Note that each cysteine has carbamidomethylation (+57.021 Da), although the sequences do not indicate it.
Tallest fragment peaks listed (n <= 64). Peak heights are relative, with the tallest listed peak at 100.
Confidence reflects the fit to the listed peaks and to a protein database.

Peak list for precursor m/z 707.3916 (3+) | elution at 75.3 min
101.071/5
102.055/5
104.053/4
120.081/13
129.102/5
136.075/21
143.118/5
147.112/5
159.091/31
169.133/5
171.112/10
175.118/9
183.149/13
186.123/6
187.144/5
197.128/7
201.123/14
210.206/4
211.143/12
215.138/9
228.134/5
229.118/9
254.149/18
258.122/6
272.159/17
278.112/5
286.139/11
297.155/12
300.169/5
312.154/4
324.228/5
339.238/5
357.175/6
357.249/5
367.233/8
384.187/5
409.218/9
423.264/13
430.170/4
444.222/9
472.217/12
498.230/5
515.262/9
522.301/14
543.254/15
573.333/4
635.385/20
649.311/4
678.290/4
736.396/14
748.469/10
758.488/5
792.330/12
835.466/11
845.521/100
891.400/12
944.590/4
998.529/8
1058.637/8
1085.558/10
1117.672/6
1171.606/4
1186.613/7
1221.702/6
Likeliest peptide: VATIPAQSMYNVPLILAYR (99%)
PTMs: none
Monoisotopic mass: 2119.1500 Da
Error: +1.4 ppm
Intensity explained: 55%
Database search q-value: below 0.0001
Protein: Vacuolar protein sorting-associated protein 13A-like (LOC116294988, A0A6P8HSY8)
Observed mass: 2119.153 Da
Order taken from the database: V1-A2, I4-M9, A17-Y18
Peak annotations:
ion	m/z
imm. Q	101.071
imm. M	104.053
imm. Y	136.075
a(2)	143.118
VP-CO internal	169.133
b(2)	171.112
y(1)	175.118
IP-CO internal	183.149
TI-CO internal	187.144
VP internal	197.128
IP internal	211.143
TI internal	215.138
b(3)-H2O	254.149
b(3)	272.159
YN internal	278.112
PAQ internal	297.155
PLI internal	324.228
b(4)-H2O	367.233
PAQS internal	384.187
y(3)	409.218
y(7)(2+)	423.264
y(4)	522.301
y(5)	635.385
PAQSMY internal	678.290
y(6)	748.469
y(7)	845.521
y(8)	944.590
y(9)	1058.637
y(10)	1221.702

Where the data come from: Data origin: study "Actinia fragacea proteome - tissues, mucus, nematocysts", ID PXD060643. The sample was prepared from Actinia fragacea. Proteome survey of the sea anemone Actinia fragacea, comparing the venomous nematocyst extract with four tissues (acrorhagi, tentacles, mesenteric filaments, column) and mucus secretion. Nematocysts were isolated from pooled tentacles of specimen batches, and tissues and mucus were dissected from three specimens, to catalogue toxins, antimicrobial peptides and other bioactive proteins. Sample conditions: material: nematocysts; extract: SDT buffer protein extract, trypsin digest. Enzymatic digestion was performed using trypsin. The data come from Q Exactive HF.